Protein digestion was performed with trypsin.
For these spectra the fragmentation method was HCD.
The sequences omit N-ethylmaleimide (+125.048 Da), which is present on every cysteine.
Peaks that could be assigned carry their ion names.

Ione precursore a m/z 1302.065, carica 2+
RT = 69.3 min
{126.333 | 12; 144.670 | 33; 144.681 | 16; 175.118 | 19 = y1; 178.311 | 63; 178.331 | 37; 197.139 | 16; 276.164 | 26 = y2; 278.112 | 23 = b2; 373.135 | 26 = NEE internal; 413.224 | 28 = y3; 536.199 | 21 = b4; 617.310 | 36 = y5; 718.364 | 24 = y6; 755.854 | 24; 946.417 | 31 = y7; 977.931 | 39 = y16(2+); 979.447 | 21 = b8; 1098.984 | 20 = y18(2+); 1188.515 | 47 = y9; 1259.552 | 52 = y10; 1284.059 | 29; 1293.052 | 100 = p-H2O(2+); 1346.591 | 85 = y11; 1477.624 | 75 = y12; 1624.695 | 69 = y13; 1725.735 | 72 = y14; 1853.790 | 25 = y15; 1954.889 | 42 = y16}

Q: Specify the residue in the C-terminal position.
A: Arginine, R.

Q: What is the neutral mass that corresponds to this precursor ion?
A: 2602.115 Da [(m/z − 1.00728) × 2].

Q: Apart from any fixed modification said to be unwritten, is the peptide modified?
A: No, none to report.

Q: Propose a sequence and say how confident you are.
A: YNEELTQTFMSANQCTGFHTR
Est. probability: 0.99

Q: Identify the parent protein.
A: RHTO0S09e07470g1_1 (RHTO0S_09e07470g, A0A061B4D8, Rhodotorula toruloides), residues 308 to 328 (other genes whose proteins hold it: 5).

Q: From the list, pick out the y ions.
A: y1, y2, y3, y5, y6, y7, y9, y10, y11, y12, y13, y14, y15, y16 and y18.

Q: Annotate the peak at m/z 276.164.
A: The ion observed at m/z 276.164 is y2. It represents the last 2 residues (TR), charge 1+.

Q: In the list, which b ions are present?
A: b2, b4 and b8.